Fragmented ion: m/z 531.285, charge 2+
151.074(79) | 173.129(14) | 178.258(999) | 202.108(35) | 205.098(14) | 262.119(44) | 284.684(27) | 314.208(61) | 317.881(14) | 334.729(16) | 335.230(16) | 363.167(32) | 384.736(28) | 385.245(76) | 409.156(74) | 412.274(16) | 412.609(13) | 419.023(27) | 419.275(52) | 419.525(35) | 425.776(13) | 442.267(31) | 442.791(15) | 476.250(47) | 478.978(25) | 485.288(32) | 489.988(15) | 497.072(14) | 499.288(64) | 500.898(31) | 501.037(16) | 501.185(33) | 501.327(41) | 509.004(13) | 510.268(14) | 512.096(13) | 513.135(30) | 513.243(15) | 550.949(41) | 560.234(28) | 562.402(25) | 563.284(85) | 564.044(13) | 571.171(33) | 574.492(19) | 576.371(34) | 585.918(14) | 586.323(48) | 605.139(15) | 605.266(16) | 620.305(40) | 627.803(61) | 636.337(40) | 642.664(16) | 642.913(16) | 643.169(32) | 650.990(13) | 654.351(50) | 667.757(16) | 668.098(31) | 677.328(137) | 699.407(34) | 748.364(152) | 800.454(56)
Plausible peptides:
1) SIIAGGSLTGW	0.99
Intensity explained: 29%
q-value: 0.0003
Protein: Ral GTPase-activating protein subunit alpha-2 (RALGAPA2, Q2PPJ7)
Location: 913-923
Taxon: Homo sapiens
Precursor neutral mass: 1060.555 Da
Order not shown by the fragments: S1-I3
Peak identities:
748.364	y8
677.328	y7
563.284	y5
385.245	b4
499.288	b6
314.208	b3
800.454	b9
586.323	b7
476.250	y4
262.119	y2
620.305	y6
699.407	b8
363.167	y3
442.267	b5
205.098	y1
173.129	a2

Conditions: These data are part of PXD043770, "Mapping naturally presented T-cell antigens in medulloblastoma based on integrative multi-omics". The sample comes from Homo sapiens. The sample: material: brain tumor tissue; clinical group: medulloblastoma; extract: HLA class I immunoprecipitation (W6/32). No protease step here; the peptides were measured undigested. Run on Orbitrap Fusion Lumos, fragmented with CID.